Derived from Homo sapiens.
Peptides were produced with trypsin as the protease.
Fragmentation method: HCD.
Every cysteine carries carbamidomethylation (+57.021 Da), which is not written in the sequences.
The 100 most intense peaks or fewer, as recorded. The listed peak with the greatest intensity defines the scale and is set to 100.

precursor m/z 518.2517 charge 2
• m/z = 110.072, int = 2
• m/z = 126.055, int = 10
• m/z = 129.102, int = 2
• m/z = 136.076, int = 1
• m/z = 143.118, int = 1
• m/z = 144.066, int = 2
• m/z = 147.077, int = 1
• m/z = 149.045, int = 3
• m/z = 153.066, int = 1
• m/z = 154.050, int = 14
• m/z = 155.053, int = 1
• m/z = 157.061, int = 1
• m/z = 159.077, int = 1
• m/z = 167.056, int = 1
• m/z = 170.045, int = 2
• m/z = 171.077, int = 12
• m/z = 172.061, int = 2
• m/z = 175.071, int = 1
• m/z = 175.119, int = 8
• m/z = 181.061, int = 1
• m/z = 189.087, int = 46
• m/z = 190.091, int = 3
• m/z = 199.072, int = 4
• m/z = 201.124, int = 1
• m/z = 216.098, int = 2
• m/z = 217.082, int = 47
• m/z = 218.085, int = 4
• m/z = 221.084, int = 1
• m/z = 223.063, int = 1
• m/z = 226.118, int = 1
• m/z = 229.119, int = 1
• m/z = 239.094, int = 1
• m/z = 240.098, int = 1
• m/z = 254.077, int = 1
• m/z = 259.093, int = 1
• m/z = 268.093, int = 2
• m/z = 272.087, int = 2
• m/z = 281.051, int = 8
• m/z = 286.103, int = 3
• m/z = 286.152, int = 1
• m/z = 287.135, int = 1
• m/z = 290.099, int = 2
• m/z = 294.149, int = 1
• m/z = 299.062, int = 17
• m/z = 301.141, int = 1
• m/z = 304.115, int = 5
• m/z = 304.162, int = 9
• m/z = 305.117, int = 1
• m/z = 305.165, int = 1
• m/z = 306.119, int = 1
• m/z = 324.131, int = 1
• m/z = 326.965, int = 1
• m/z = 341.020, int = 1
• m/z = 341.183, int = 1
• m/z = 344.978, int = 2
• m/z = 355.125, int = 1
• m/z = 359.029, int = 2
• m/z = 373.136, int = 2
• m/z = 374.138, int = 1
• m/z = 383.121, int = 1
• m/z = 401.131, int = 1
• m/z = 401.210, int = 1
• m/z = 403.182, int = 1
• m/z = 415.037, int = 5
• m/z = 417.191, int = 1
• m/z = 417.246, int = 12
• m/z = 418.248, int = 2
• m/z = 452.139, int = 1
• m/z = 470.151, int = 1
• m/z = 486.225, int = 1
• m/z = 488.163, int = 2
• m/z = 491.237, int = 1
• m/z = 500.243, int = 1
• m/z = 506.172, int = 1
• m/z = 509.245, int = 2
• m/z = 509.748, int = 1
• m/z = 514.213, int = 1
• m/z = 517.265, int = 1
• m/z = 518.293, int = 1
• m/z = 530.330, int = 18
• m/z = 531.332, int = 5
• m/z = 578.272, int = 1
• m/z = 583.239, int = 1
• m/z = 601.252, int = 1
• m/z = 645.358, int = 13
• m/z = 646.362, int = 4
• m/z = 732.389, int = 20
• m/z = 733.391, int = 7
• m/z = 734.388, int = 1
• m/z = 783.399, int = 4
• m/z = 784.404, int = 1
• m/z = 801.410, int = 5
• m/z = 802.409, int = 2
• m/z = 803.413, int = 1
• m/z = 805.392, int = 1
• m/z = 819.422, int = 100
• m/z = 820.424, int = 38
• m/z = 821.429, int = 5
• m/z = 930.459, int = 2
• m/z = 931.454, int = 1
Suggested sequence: SQ[+0.9840]SSDLLER - 0.99
Modified residues: deamidation on Q2; Theoretical neutral mass: 1034.4880 Da; Backbone bonds with an ion: 7 of 8; Protein's organism: Homo sapiens
Peak assignments: 175.119 (y1 +R), 304.162 (y2 +E), 417.246 (y3 +L), 530.330 (y4 +L), 645.358 (y5 +D), 732.389 (y6 +S), 819.422 (y7 +S), 217.082 (b2 +SQ[+0.9840]), 304.115 (b3 +S), 506.172 (b5 +SD), 286.152 (y2-H2O), 287.135 (y2-NH3), 801.410 (y7-H2O), 401.210 (y7-H2O^2), 930.459 (y8-H2O), 199.072 (b2-H2O), 286.103 (b3-H2O), 373.136 (b4-H2O), 488.163 (b5-H2O), 601.252 (b6-H2O), 189.087 (a2), 509.245 (parent-H2O^2), 147.077 (SS-CO internal), 157.061 (SS-H2O internal), 175.071 (SS internal), 201.124 (DL-CO internal), 229.119 (DL internal), 272.087 (SSD-H2O internal), 290.099 (SSD internal), 403.182 (SSDL internal), 190.091 (a2 iso1), 218.085 (b2 iso1), 305.117 (b3 iso1), 305.165 (y2 iso1), 374.138 (b4-H2O iso1), 418.248 (y3 iso1), 509.748 (parent-H2O^2 iso1), 531.332 (y4 iso1), 646.362 (y5 iso1), 733.391 (y6 iso1), 734.388 (y6 iso2), 802.409 (y7-H2O iso1), 803.413 (y7-H2O iso2), 820.424 (y7 iso1), 821.429 (y7 iso2)